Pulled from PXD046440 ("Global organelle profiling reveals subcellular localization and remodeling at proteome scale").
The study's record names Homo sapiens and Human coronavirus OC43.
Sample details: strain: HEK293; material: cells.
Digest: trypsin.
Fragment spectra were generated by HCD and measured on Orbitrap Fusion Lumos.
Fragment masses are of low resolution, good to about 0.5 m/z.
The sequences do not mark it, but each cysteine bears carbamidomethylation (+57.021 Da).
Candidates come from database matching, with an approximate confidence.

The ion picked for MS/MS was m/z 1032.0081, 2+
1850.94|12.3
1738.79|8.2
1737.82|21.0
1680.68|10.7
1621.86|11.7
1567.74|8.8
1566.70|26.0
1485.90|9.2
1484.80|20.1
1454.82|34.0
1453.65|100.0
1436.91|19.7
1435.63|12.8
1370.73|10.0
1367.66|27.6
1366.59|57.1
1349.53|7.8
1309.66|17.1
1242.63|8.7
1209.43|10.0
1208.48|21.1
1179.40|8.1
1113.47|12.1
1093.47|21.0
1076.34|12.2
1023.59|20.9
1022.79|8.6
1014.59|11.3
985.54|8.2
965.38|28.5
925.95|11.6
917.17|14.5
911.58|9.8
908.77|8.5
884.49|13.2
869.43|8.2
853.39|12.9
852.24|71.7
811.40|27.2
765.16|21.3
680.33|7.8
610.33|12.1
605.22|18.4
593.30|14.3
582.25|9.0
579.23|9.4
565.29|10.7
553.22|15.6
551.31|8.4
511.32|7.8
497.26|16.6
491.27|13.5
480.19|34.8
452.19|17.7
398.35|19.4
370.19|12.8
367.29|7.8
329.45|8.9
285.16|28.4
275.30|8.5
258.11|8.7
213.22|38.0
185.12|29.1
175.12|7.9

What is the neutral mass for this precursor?
(m/z − 1.00728) × 2 = 2062.002 Da.

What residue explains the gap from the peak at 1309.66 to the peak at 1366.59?
Subtraction gives 56.93, which matches the residue mass of glycine (G) (57.02).

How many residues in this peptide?
The peptide has 19 residues.

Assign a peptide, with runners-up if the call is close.
LVLGNLSGTDQLSCNSEQK, 99%

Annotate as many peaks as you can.
a2 185.12
b2 213.22
y2-NH3 258.11
y2 275.30
b5-NH3 480.19
y4 491.27
b5 497.26
b6-NH3 593.30
y5 605.22
b6 610.33
b7-NH3 680.33
y6 765.16
y7 852.24
y7 iso1 853.39
y16^2 869.43
y17^2 925.95
y8 965.38
parent-H2O^2 1022.79
y9 1093.47
y10 1208.48
y10 iso1 1209.43
y11 1309.66
y12-NH3 1349.53
y12 1366.59
y12 iso1 1367.66
y13-H2O 1435.63
y13 1453.65
y13 iso1 1454.82
y14 1566.70
y14 iso1 1567.74
y15 1680.68
y16 1737.82
y16 iso1 1738.79
y17 1850.94

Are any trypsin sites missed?
No missed cleavages.

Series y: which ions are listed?
y2, y4, y5, y6, y7, y8, y9, y10, y11, y12, y13, y14, y15, y16 and y17.

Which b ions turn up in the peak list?
b2, b5 and b6.